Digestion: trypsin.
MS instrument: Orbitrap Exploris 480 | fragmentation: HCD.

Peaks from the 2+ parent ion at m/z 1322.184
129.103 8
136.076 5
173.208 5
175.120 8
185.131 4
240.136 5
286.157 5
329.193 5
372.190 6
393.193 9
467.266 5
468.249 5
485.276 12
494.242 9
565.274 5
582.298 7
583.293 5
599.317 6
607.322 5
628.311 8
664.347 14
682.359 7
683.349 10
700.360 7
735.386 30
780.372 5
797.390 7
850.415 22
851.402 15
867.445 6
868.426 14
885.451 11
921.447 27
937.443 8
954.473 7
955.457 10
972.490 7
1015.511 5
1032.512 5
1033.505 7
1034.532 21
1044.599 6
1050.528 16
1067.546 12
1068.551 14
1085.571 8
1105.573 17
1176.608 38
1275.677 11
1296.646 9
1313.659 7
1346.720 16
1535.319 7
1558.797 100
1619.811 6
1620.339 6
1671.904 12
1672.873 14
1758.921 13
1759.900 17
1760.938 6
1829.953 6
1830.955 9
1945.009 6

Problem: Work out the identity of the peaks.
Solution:
| m/z | ion |
|---|---|
| 175.120 | y1 |
| 185.131 | int(AL) |
| 240.136 | b3-H2O |
| 372.190 | b4 |
| 393.193 | y3 |
| 467.266 | b5-H2O |
| 468.249 | b5-NH3 |
| 485.276 | b5 |
| 494.242 | y4 |
| 582.298 | b6-NH3 |
| 599.317 | b6 |
| 607.322 | y5 |
| 664.347 | y6 |
| 682.359 | b7-H2O |
| 683.349 | b7-NH3 |
| 700.360 | b7 |
| 735.386 | y7 |
| 797.390 | b8-NH3 |
| 850.415 | y8 |
| 867.445 | b9-H2O |
| 868.426 | b9-NH3 |
| 885.451 | b9 |
| 921.447 | y9 |
| 954.473 | b10-H2O |
| 955.457 | b10-NH3 |
| 972.490 | b10 |
| 1034.532 | y10 |
| 1067.546 | b11-H2O |
| 1068.551 | b11-NH3 |
| 1085.571 | b11 |
| 1105.573 | y11 |
| 1176.608 | y12 |
| 1275.677 | y13 |
| 1313.659 | p-NH3^2 |
| 1346.720 | y14 |
| 1558.797 | y16 |
| 1671.904 | y17 |
| 1758.921 | y18 |
| 1829.953 | y19 |
| 1830.955 | y19 13C |

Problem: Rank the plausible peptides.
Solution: GTVNLNTNASLPDAVAALADAGLTSMR
ID confidence: 99%

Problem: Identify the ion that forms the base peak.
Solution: m/z 1558.797 is labelled y16, which refers to the last 16 residues (PDAVAALADAGLTSMR), charge 1+.

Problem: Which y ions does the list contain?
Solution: y1, y3, y4, y5, y6, y7, y8, y9, y10, y11, y12, y13, y14, y16, y17, y18 and y19.